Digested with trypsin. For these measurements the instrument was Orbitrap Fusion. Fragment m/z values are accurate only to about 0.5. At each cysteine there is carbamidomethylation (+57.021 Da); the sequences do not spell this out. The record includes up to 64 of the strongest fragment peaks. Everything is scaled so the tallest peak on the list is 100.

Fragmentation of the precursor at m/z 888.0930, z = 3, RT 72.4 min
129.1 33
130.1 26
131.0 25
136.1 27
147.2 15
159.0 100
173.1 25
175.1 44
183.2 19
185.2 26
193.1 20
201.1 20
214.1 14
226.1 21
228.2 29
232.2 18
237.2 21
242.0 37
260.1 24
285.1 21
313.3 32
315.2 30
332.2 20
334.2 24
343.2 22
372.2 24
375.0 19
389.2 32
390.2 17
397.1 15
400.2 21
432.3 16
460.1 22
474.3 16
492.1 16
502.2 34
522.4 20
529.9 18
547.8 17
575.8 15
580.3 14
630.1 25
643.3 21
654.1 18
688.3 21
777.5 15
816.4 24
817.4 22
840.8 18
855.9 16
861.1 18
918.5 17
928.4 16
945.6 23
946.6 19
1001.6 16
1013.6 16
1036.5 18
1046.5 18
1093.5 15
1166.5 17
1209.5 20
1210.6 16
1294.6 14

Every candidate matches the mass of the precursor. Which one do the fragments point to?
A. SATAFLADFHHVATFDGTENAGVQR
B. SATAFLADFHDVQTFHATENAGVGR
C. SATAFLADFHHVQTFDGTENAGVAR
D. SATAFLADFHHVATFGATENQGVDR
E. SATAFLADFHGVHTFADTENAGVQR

D, peptide SATAFLADFHHVATFGATENQGVDR. Matched b and y ions per candidate: 11 for A, 10 for B, 11 for C, 14 for D and 9 for E.

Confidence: 99%
Ion assignments:
- b2, 159.0
- y1, 175.1
- a3, 232.2
- b3-H2O, 242.0
- b3, 260.1
- y3-NH3, 372.2
- y3, 389.2
- y6, 688.3
- b8, 777.5
- y7, 817.4
- y8, 918.5
- y10, 1046.5
- y20++, 1093.5
- y21++, 1166.5
- y12, 1294.6